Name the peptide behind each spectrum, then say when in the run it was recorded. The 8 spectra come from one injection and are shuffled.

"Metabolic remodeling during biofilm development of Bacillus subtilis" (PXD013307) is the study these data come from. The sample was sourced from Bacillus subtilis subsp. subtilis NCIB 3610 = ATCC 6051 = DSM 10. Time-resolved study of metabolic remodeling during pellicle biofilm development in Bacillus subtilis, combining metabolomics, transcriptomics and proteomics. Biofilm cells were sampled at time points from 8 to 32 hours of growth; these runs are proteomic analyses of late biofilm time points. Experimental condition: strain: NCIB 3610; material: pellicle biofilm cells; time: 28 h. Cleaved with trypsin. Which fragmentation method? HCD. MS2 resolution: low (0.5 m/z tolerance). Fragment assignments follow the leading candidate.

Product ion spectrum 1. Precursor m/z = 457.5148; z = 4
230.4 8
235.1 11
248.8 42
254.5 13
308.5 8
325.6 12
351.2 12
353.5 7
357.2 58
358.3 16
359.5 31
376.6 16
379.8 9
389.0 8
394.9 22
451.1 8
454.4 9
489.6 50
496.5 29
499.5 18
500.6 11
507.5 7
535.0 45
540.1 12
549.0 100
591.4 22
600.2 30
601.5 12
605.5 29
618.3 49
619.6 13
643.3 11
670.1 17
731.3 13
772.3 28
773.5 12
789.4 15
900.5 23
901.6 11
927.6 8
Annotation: 489.6: y4 | 618.3: y5 | 927.6: y8 | 496.5: b4 | 248.8: b4++ | 643.3: b5 | 900.5: b7 | 451.1: b7++ | 499.5: b8++ | 549.0: b9++ | 605.5: b10++ | 670.1: b11++ | 230.4: y2-H2O | 601.5: y5-NH3 | 540.1: b9-H2O++ | 731.3: y12++ or y6 | 901.6: b7 13C
Top candidate: PRLEFEKPVIELQTK 99%
RT: 39.1 min

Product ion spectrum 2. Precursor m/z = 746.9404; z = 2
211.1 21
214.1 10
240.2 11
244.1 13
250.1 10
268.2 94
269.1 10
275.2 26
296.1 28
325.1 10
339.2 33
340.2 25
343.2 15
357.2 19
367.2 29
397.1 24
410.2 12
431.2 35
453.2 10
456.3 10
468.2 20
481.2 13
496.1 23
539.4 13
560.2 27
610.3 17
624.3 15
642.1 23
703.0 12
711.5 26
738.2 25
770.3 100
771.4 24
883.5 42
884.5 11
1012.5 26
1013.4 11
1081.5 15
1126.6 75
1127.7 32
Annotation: 275.2: y2 | 431.2: y4 | 560.2: y5 | 770.3: y7 | 883.5: y8 | 1012.5: y9 | 1126.6: y10 | 711.5: y13++ | 268.2: b3 | 367.2: b4 | 481.2: b5 | 610.3: b6 | 357.2: y3-NH3 | 250.1: b3-H2O | 240.2: a3 | 339.2: a4 | 453.2: a5 | 738.2: p-H2O++ | 771.4: y7 13C | 884.5: y8 13C | 1013.4: y9 13C | 1127.7: y10 13C
Top candidate: APVVNELPIEGVKK 99%
RT: 66.1 min

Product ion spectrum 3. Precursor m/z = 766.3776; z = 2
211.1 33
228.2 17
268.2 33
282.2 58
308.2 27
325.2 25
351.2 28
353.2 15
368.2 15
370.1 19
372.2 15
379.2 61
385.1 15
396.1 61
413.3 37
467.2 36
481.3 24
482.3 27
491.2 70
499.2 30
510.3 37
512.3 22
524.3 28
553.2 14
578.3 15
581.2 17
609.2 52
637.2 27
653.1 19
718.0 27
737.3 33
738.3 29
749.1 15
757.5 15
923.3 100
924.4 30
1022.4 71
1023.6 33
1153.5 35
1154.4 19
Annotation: 491.2: y5 | 737.3: y7 | 923.3: y8 | 1022.4: y9 | 1153.5: y10 | 718.0: y13++ | 308.2: b3 | 379.2: b4 | 510.3: b5 | 609.2: b6 | 351.2: a4 | 482.3: a5 | 581.2: a6 | 757.5: p-H2O++ | 924.4: y8 13C | 1154.4: y10 13C
Top candidate: PPLAMVWMDAASSR 99%
RT: 76.9 min

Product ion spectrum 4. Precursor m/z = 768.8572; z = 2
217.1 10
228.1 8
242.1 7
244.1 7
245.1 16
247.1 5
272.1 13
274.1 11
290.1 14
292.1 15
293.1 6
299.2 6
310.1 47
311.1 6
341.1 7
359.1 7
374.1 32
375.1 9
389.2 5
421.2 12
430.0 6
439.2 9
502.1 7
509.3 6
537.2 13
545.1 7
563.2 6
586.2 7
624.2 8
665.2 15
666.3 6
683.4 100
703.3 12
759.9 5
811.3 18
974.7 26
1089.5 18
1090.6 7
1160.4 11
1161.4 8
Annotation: 310.1: y2 | 439.2: y3 | 586.2: y4 | 683.4: y5 | 811.3: y6 | 974.7: y7 | 1089.5: y8 | 1160.4: y9 | 624.2: y10++ | 703.3: y12++ | 290.1: b3 | 563.2: b6 | 292.1: y2-H2O | 421.2: y3-H2O | 665.2: y5-H2O | 272.1: b3-H2O | 359.1: b4-H2O | 430.0: b5-H2O | 759.9: p-H2O++ | 1090.6: y8 13C | 1161.4: y9 13C
Top candidate: MGTSADYKPFEYK 99%
RT: 39.3 min

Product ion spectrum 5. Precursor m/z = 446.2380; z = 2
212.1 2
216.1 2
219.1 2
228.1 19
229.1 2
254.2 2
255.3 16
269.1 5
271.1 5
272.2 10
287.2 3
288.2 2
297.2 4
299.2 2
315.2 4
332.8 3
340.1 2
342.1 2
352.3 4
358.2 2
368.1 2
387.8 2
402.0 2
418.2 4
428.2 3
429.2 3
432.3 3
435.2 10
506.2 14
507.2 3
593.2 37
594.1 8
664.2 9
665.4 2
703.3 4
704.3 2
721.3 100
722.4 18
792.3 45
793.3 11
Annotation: 272.2: y2 | 435.2: y3 | 506.2: y4 | 593.2: y5 | 297.2: y5++ | 664.2: y6 | 332.8: y6++ | 721.3: y7 | 792.3: y8 | 228.1: b3 | 299.2: b4 | 418.2: y3-NH3 | 703.3: y7-H2O | 368.1: b5-H2O | 271.1: a4 | 358.2: a5 | 429.2: a6 | 507.2: y4 13C | 594.1: y5 13C | 665.4: y6 13C | 722.4: y7 13C | 793.3: y8 13C
Top candidate: VAGASAYPR 99%
RT: 31.9 min

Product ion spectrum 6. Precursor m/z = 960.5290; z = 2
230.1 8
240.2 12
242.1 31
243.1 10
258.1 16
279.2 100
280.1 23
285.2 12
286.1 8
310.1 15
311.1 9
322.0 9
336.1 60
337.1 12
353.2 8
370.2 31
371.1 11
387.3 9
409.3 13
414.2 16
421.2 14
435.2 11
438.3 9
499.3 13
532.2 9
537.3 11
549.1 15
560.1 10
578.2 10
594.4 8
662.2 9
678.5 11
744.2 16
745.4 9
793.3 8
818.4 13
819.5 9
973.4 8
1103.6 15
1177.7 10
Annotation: 279.2: y2 | 336.1: y3 | 435.2: y4 | 744.2: y7 | 973.4: y9 | 242.1: b2 | 370.2: b3 | 499.3: b4 | 662.2: b5 | 818.4: b7 | 793.3: b14++ | 353.2: b3-NH3 | 371.1: b3 13C | 745.4: y7 13C
Top candidate: IKQEYGVETKPVIVGPY 99%
RT: 38.2 min

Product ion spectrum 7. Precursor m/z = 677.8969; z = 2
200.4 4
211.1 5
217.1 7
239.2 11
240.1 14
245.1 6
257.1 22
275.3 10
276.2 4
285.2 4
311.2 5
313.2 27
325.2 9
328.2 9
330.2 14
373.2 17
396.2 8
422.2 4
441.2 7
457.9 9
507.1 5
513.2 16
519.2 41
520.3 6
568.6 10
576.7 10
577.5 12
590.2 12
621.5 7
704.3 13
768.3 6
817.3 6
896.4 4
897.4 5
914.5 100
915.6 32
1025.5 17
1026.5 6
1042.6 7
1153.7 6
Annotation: 275.3: y2 | 422.2: y3 | 519.2: y4 | 590.2: y5 | 704.3: y6 | 817.3: y7 | 914.5: y8 | 457.9: y8++ | 1042.6: y9 | 621.5: y11++ | 313.2: b3 | 441.2: b4 | 257.1: y2-H2O | 896.4: y8-H2O | 897.4: y8-NH3 | 1025.5: y9-NH3 | 1153.7: y10-NH3 | 285.2: a3 | 915.6: y8 13C | 1026.5: y9-NH3 13C
Top candidate: IAQQPINAPFKK 99%
RT: 32.9 min

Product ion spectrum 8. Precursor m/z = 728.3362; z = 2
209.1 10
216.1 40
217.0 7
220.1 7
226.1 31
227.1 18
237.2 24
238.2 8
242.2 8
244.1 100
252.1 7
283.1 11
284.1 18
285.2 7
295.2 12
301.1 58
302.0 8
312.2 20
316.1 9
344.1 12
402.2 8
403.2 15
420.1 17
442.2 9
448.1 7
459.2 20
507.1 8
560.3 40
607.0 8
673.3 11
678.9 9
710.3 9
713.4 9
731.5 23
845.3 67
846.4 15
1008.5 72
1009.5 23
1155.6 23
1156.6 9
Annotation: 312.2: y2 | 459.2: y3 | 560.3: y4 | 673.3: y5 | 845.3: y7 | 1008.5: y8 | 1155.6: y9 | 607.0: y10++ | 244.1: b2 | 301.1: b3 | 448.1: b4 | 295.2: y2-NH3 | 442.2: y3-NH3 | 713.4: y6-NH3 | 226.1: b2-H2O | 283.1: b3-H2O | 284.1: b3-NH3 | 216.1: a2 | 420.1: a4 | 846.4: y7 13C | 1009.5: y8 13C | 1156.6: y9 13C
Top candidate: NEGFYDGLTFHR 99%
RT: 40.4 min